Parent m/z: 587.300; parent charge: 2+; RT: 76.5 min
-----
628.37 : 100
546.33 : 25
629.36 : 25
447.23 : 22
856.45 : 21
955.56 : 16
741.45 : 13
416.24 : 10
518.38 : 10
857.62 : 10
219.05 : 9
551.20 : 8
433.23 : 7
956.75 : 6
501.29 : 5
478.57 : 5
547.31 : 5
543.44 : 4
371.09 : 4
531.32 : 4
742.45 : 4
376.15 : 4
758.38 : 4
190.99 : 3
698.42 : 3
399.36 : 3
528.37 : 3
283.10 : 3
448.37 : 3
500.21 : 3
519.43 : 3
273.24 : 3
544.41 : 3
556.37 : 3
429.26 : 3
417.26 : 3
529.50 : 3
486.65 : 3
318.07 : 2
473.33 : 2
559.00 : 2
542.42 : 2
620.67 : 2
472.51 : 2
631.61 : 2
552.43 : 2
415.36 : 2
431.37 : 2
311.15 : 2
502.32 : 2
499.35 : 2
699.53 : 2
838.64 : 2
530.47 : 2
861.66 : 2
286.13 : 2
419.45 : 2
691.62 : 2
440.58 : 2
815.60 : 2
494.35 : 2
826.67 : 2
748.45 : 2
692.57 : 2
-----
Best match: FAVDLPDGPSR 99%
Formula: C52H80N14O17 | Calculated monoisotopic mass: 1172.5826 Da | Intensity explained: 65% | Backbone bonds with an ion: 6 of 10 | Measured neutral mass: 1172.585 Da
Explained peaks: 219.05 b2, 416.24 y4, 417.26 y4 isotope, 433.23 b4, 518.38 a5, 528.37 b5-H2O, 531.32 y5, 546.33 b5, 547.31 b5 isotope, 628.37 y6, 629.36 y6 isotope, 741.45 y7, 742.45 y7 isotope, 758.38 b7, 856.45 y8, 857.62 y8 isotope, 955.56 y9, 956.75 y9 isotope

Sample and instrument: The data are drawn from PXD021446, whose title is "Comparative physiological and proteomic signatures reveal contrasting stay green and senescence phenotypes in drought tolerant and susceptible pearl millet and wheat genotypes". The study covers Triticum aestivum and [Pennisetum] glaucum subsp. monodii. SDS/phenol protein extraction, SDS-PAGE pre-fractionation, in-gel trypsin digestion; 1 µg peptides on EASY-Spray C18 50 cm column, 90 min gradient, nESI-MS/MS on LTQ Orbitrap Elite, top-20 CID data-dependent acquisition; NSAF label-free quantification. Recorded for this sample: extract: total protein, SDS-PAGE pre-fractionated, in-gel tryptic digest. Enzyme: trypsin. Note that the data were acquired on LTQ Orbitrap Elite with CID fragmentation. Fragments were measured at unit resolution, so match them within 0.5 m/z.